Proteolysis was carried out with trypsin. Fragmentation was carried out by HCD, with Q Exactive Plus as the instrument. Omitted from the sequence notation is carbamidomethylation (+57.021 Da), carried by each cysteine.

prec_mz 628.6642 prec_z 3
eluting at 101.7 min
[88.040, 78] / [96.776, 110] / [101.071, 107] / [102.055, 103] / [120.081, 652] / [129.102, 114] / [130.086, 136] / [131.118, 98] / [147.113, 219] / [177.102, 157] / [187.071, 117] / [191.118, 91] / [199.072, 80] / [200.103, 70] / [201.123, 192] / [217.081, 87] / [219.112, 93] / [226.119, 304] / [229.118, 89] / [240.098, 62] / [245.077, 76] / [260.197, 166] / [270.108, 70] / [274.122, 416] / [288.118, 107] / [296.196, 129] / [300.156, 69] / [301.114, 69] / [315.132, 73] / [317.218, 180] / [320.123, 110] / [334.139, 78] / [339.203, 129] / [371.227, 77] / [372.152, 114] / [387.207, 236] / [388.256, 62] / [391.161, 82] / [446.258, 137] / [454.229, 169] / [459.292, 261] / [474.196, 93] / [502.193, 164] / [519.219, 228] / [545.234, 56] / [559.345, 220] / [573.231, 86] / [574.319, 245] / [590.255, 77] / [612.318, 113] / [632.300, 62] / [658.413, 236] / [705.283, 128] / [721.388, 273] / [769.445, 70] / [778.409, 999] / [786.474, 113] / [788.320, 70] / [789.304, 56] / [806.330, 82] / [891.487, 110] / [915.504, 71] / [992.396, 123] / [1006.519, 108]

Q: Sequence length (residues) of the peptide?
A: A total of 16 residues.

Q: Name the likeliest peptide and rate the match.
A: LCIPQIDEEQVLEGLK
Confidence in the match: very high, 99%

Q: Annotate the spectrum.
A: 274.122 -> b2; 387.207 -> b3; 658.413 -> y6; 559.345 -> y5; 147.113 -> y1; 317.218 -> y3; 454.229 -> int. PQID; 260.197 -> y2; 446.258 -> y4; 130.086 -> y1-NH3; 339.203 -> int. IPQ; 129.102 -> y1-H2O; 612.318 -> b5; 786.474 -> y7; 101.071 -> Q immonium; 102.055 -> E immonium; 88.040 -> D immonium; 769.445 -> y7-NH3; 300.156 -> int. LEG
Probable second peptide in the scan: FADNAADTADIGFDAQLK, charge 3, m/z 628.30; its peaks: 219.112 -> b2; 334.139 -> b3; 388.256 -> y3; 459.292 -> y4; 519.219 -> b5; 574.319 -> y5; 590.255 -> b6; 705.283 -> b7; 721.388 -> y6; 778.409 -> y7; 806.330 -> b8; 891.487 -> y8; 992.396 -> b10; 1006.519 -> y9